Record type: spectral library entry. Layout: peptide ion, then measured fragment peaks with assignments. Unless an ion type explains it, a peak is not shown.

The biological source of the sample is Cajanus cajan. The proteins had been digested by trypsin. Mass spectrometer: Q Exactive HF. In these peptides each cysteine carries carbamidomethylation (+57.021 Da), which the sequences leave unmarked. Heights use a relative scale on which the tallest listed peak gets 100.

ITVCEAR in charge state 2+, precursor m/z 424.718
133.043 = 8 (Imm-C(cam)); 158.093 = 11 (y1-NH3); 173.129 = 17 (int(TV-CO)); 175.119 = 38 (y1); 183.113 = 5 (int(TV-H2O))
187.144 = 29 (a2); 197.129 = 15 (b2-H2O); 201.124 = 6 (int(TV)); 215.139 = 14 (b2); 246.156 = 33 (y2)
260.106 = 6 (int(VC)); 290.080 = 7 (int(CE)); 358.174 = 2 (y3-NH3); 361.117 = 6 (int(CEA)); 375.198 = 11 (y3)
389.150 = 3 (int(VCE)); 518.203 = 8 (y4-NH3); 535.230 = 60 (y4); 634.298 = 100 (y5); 717.335 = 4 (y6-H2O)
735.346 = 95 (y6)
Match probability: 0.99

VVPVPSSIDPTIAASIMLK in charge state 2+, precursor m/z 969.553
147.113 = 4 (y1); 157.098 = 6 (int(PS-CO)); 169.134 = 60 (int(VP-CO)); 171.149 = 21 (a2); 185.092 = 13 (int(PS))
197.129 = 47 (int(VP)); 199.144 = 22 (b2); 254.114 = 21 (int(PSS-H2O)); 260.197 = 4 (y2); 272.124 = 16 (int(PSS))
296.197 = 27 (b3); 357.213 = 7 (int(TIAA)); 385.209 = 6 (int(PSSI)); 468.248 = 5 (int(PVPSS)); 500.236 = 57 (int(PSSID))
662.389 = 7 (y6); 733.430 = 21 (y7); 772.425 = 33 (y15++); 846.517 = 5 (y8); 1044.613 = 100 (y10)
1159.638 = 40 (y11); 1272.727 = 8 (y12); 1359.755 = 12 (y13); 1446.782 = 14 (y14); 1543.837 = 53 (y15)
1739.958 = 4 (y17)
Match probability: 0.99

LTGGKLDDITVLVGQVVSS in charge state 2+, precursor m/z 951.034
171.149 = 10 (int(VV-CO)); 185.165 = 9 (int(VL-CO)); 186.087 = 49 (int(GQ)); 187.108 = 14 (int(VS)); 193.082 = 15 (y2)
199.144 = 9 (int(VV)); 213.159 = 33 (int(VL)); 228.134 = 13 (int(QV)); 285.156 = 100 (int(VGQ)); 384.224 = 39 (int(VGQV))
457.277 = 10 (b5); 498.770 = 36 (b10-H2O++); 507.777 = 12 (b10++); 508.276 = 15 (b10++ isotope); 548.306 = 91 (b11-H2O++)
557.310 = 51 (b11++); 570.361 = 32 (b6); 613.851 = 39 (b12++); 800.411 = 30 (b8); 913.500 = 51 (b9)
996.539 = 72 (b10-H2O); 1014.548 = 57 (b10); 1095.607 = 30 (b11-H2O); 1113.613 = 99 (b11); 1208.685 = 12 (b12-H2O)
1226.696 = 55 (b12); 1325.757 = 31 (b13)
Match probability: 0.99

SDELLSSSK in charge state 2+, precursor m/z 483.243
130.086 = 18 (y1-NH3); 147.113 = 48 (y1); 175.072 = 53 (a2); 185.056 = 12 (b2-H2O); 203.066 = 95 (b2)
216.134 = 35 (y2-H2O); 234.145 = 45 (y2); 245.078 = 15 (int(DE)); 321.177 = 49 (y3); 332.109 = 36 (b3)
408.209 = 100 (y4); 503.283 = 13 (y5-H2O); 521.292 = 70 (y5); 634.377 = 59 (y6); 745.409 = 18 (y7-H2O)
763.421 = 39 (y7)
Match probability: 0.99